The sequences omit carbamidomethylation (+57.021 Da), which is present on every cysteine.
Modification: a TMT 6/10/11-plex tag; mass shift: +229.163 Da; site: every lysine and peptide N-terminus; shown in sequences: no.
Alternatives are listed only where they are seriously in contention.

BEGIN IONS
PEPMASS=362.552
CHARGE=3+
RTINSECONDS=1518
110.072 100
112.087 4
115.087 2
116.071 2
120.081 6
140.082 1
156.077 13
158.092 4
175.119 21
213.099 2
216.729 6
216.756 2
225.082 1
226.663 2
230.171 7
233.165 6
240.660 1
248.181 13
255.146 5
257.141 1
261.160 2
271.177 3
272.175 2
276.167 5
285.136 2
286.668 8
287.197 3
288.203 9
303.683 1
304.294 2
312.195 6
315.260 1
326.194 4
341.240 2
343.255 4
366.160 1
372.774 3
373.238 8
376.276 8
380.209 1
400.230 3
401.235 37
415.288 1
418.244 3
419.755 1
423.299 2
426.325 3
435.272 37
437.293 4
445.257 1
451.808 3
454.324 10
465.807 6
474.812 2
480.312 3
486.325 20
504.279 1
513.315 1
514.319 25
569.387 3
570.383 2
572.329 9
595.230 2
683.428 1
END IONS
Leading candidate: GNLHFIR
ID confidence: almost certain
Mods: only the fixed ones | Molecular formula: C47[13C]4H81N14[15N]O11 | Cleavages seen: 6 of 6 | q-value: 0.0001 | Observed mass: 1084.634 Da
Ion assignments: 110.072: immonium H, 401.235: b2, 435.272: y3, 514.319: b3, 175.119: y1, 486.325: a3, 572.329: y4, 288.203: y2, 286.668: y4++, 373.238: a2, 230.171: whole tag, 120.081: immonium F, 233.165: internal FI-CO, 158.092: y1-NH3, 112.087: immonium R-NH3, 326.194: b4++, 400.230: y6++, 418.244: y3-NH3, 271.177: y2-NH3, 285.136: internal HF, 261.160: internal FI, 257.141: internal HF-CO

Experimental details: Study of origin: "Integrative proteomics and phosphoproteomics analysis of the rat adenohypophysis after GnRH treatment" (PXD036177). Species sampled: Rattus norvegicus. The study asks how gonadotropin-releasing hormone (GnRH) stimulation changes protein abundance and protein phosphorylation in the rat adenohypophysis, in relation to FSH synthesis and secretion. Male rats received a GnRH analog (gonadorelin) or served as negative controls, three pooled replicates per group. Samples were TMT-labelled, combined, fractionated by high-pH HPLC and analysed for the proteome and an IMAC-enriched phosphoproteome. Experimental condition: material: adenohypophysis; multiplexed conditions: negative control and GnRH (gonadorelin) treated. Digestion enzyme: trypsin. Spectra were acquired by HCD fragmentation; the instrument was Q Exactive HF.